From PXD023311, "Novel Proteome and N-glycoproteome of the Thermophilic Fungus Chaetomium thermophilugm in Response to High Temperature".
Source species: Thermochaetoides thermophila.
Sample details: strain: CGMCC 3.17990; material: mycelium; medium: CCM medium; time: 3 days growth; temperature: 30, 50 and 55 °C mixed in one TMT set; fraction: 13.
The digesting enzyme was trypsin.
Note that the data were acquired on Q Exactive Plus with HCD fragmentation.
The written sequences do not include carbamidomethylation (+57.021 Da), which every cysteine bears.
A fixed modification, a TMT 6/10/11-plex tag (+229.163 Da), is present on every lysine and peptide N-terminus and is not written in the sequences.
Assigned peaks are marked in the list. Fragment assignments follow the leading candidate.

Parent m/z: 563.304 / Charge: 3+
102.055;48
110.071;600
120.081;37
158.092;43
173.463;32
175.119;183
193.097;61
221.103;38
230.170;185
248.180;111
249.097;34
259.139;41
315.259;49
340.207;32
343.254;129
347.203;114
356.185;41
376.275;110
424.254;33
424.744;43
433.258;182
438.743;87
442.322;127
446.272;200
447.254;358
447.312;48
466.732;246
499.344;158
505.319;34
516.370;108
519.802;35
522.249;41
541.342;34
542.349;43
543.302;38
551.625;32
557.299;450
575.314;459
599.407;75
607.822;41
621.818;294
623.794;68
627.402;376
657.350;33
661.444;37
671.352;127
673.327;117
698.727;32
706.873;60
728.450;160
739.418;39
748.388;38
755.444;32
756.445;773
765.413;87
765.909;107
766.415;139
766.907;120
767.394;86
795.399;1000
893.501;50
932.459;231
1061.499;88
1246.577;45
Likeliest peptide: no peptide assigned